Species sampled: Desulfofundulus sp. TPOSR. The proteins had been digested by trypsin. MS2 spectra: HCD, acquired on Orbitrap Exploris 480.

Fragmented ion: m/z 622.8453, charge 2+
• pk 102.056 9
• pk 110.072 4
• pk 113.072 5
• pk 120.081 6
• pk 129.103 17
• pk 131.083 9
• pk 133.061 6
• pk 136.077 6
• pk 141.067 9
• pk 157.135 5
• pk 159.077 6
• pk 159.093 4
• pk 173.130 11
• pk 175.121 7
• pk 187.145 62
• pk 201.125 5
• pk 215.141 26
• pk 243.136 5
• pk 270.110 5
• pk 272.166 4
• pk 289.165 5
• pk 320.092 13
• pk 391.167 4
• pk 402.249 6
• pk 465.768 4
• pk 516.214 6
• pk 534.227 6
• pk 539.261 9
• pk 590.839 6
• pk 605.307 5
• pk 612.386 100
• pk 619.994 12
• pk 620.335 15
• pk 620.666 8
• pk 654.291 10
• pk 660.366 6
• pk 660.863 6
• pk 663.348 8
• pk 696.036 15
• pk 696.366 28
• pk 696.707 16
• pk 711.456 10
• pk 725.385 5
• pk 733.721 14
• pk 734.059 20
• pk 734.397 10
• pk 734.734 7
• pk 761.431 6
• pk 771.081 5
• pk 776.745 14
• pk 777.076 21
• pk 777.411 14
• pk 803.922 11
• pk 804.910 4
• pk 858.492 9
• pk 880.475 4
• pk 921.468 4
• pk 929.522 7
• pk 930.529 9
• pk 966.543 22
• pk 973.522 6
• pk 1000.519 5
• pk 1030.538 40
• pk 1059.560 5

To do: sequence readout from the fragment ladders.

At charge 2+, a precursor m/z of 622.8453 gives a neutral mass of 1243.676 Da.

From a start of water plus a proton (19.018), the y ions read from the C-terminal end:
y1 175.121: +156.103 = R
y2 289.165: +114.044 = N
y3 402.249: +113.084 = L/I
y5 612.386: +210.137 = maybe L/I + P; order not shown
y6 711.456: +99.070 = V
y7 858.492: +147.036 = M(+15.99)
y8 973.522: +115.030 = D
y9 1030.538: +57.016 = G
Going from the last y ion to the whole peptide (MH+): 214.15 = maybe L/I + T; order not shown

Series: b; read from: N-terminus; start: a proton (1.007):
b2 215.141: +214.134 = maybe L/I + T; order not shown
b3 272.166: +57.025 = G
b5 534.227: +262.061 = maybe D + M(+15.99), or M + M; order not shown

Combined: {214.134}GDM[Oxidation]V{210.137}LNR. These steps give only the mass of each gap. Read L as L or I.

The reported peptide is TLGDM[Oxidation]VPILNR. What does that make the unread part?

TL accounts for the 214.134 gap (calc. 214.132).
PI accounts for the 210.137 gap (calc. 210.137).
Peptide mass: 1243.659 Da (calculated).

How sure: 0.90
Peak assignments:
612.386 y5
187.145 a2
1030.538 y9
215.141 b2
966.543 y9-64
320.092 internal GDM[Oxidation]
711.456 y6
858.492 y7
175.121 y1
402.249 y3
973.522 y8
516.214 b5-18
534.227 b5
590.839 parent-64^2
289.165 y2
272.166 b3